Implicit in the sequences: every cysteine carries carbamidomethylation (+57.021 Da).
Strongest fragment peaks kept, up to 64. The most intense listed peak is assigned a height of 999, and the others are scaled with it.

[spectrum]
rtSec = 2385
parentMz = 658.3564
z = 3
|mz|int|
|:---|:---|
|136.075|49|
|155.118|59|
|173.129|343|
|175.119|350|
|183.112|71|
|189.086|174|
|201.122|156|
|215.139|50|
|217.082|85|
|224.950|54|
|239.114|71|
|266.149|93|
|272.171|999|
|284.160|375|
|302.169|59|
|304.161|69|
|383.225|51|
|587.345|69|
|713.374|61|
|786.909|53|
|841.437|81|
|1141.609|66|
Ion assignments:
175.119 y1 +R
841.437 y7
713.374 y13++
786.909 y14++ +F
201.122 b2 +VT
302.169 b3 +T
183.112 b2-H2O
284.160 b3-H2O
383.225 b4-H2O
173.129 a2
304.161 int VFG
Possible identities:
1) VTTVFGGVSQRPQEQALR 90%
Calculated mass: 1972.0490 Da; Explained intensity: 49%; Backbone bonds with an ion: 6 of 17; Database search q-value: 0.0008; Measured neutral mass: 1972.047 Da

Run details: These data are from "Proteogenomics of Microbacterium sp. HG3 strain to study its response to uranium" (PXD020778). The sample is from Microbacterium sp. Protein cleavage by trypsin. The peptides were measured on Q Exactive HF.